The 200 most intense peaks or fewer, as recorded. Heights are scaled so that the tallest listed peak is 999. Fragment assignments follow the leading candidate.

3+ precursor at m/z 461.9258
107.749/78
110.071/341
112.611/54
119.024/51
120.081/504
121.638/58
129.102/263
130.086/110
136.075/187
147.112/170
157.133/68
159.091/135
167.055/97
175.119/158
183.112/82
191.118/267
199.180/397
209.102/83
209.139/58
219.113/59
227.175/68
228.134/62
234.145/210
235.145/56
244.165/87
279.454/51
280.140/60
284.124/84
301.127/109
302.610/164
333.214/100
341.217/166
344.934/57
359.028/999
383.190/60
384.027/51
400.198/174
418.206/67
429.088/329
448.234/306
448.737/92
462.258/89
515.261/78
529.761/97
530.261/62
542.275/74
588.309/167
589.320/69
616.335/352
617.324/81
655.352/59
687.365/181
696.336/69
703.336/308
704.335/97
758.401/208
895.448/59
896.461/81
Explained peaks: 147.112 -> y1; 234.145 -> y2; 333.214 -> y3; 616.335 -> y6; 687.365 -> y7; 758.401 -> y8; 895.448 -> y9; 448.234 -> y9²⁺; 529.761 -> y10²⁺; 227.175 -> b2; 129.102 -> y1-H2O; 130.086 -> y1-NH3; 199.180 -> a2; 280.140 -> int. HAA; 284.124 -> int. PGE; 383.190 -> int. PGEV; 400.198 -> int. VYH; 110.071 -> immonium H; 136.075 -> immonium Y; 448.737 -> y9²⁺ isotope; 530.261 -> y10²⁺ isotope
Peptide candidates:
- LLVYHAAPGEVSK: firm, 99%
Molecular formula: C64H102N16O18
Precursor mass error: -0.2 ppm
Matched intensity: 41%
Backbone bonds with an ion: 9 of 12
Protein match: Pentafunctional AROM polypeptide (ASPBRDRAFT_506980, A0A1L9UP61)
Precursor neutral mass: 1382.756 Da

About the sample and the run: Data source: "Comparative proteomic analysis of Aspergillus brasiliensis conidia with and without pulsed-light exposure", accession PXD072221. Species: Aspergillus brasiliensis CBS 101740. Experimental condition: strain: CBS 101740; material: conidia; treatment: untreated control; dose: 0 J/cm2. The digesting enzyme was trypsin. Analysis was carried out on Q Exactive HF.